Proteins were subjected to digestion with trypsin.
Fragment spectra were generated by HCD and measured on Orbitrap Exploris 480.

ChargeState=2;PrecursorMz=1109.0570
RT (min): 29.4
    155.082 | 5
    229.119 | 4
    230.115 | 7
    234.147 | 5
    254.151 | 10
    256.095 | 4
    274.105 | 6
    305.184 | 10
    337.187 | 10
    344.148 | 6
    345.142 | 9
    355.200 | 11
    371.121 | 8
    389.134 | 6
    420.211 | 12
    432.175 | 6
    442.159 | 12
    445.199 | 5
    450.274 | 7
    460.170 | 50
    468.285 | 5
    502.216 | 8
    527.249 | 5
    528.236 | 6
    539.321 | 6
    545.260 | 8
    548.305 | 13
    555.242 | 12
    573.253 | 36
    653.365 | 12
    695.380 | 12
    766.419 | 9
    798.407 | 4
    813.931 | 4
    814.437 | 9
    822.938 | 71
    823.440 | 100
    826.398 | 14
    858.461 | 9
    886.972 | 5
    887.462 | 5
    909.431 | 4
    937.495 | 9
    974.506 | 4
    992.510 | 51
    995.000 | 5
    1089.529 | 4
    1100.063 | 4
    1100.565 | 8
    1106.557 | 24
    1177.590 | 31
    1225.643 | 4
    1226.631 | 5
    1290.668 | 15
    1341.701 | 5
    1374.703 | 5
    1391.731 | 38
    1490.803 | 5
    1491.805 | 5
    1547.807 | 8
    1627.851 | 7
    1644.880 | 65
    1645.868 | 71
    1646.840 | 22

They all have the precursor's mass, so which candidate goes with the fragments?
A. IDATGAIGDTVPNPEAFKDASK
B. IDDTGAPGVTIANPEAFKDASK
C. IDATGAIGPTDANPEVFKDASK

Answer: B

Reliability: 99%
Fragment annotation:
| m/z | ion |
|---|---|
| 823.44 | y16++ 13C |
| 822.94 | y16++ |
| 1644.88 | y16 |
| 992.51 | y9 |
| 1391.73 | y13 |
| 573.25 | b6 |
| 1177.59 | y11 |
| 1106.56 | y10 |
| 1290.67 | y12 |
| 826.40 | b9 |
| 548.31 | y5 |
| 555.24 | b6-H2O |
| 695.38 | y6 |
| 420.21 | y4 |
| 355.20 | internal PGVT |
| 254.15 | internal PGV |
| 305.18 | y3 |
| 814.44 | y16-NH3++ |
| 766.42 | y7 |
| 345.14 | internal DTGA |
| 937.50 | y19++ |
| 858.46 | y17++ |
| 1547.81 | y15 |
| 545.26 | a6 |
| 1100.57 | p-NH3++ |
| 502.22 | b5 |
| 230.12 | internal TGA |
| 1627.85 | y16-NH3 |
| 389.13 | internal DDTG |
| 539.32 | internal PGVTIA |
| 344.15 | b3 |
| 274.11 | internal DTG |
| 468.29 | internal PGVTI |
| 886.97 | y18++ |
| 1374.70 | y13-NH3 |
| 1491.81 | y14 13C |
| 1490.80 | y14 |
| 445.20 | b4 |
| 155.08 | internal PG |
| 234.15 | y2 |
| 995.00 | y20++ |
| 974.51 | y9-H2O |
| 909.43 | b10-H2O |
| 229.12 | b2 |
| 813.93 | y16-H2O++ |
| 1100.06 | p-H2O++ |
| 798.41 | a9 |
| 256.10 | internal DTG-H2O |
| 1089.53 | y10-NH3 |